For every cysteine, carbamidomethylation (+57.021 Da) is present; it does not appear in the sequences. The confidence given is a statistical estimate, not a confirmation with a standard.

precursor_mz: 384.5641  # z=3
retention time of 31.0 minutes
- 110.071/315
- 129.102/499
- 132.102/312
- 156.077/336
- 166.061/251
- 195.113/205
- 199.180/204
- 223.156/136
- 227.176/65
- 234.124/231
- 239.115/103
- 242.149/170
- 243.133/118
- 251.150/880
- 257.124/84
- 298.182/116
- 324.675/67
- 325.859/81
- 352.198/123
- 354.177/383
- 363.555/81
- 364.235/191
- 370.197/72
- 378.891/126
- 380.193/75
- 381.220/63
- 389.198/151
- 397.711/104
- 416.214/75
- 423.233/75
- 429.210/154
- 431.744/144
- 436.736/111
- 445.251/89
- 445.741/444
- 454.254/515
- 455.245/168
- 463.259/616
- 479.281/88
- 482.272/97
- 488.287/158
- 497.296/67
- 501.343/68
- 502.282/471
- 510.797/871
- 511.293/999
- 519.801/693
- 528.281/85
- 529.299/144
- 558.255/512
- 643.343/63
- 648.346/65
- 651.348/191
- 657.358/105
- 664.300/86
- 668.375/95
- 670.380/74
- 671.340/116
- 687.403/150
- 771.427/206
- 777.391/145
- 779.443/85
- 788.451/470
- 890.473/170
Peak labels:
mz,ion
132.10,y1
501.34,y4
687.40,y6
788.45,y7
463.26,y8^2+
519.80,y9^2+
227.18,b2
364.24,b3
651.35,b6
779.44,b7
510.80,b9^2+
242.15,y2-H2O
243.13,y2-NH3
670.38,y6-NH3
771.43,y7-NH3
454.25,y8-H2O^2+
511.29,y9-NH3^2+
381.22,b7-H2O^2+
502.28,b9-NH3^2+
199.18,a2
378.89,prec-NH3^3+
223.16,int. IH-CO
239.12,int. HT
251.15,int. IH
352.20,int. IHT
416.21,int. TGEK
110.07,imm(H)
Matches:
1. IIHTGEKLQI (confidence 99%)
PTMs: none; Molecular formula: C52H90N14O15; Calculated monoisotopic mass: 1150.6710 Da; Precursor error: -0.5 ppm; Explained intensity: 58%; Bonds covered: 7 of 9; Neutral mass: 1150.670 Da; Order not fixed by the main ion series: G5-E6, L8-Q9

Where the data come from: Sample details: run type: standard. Fragmentation used: HCD. Sample: chemically synthesised peptides.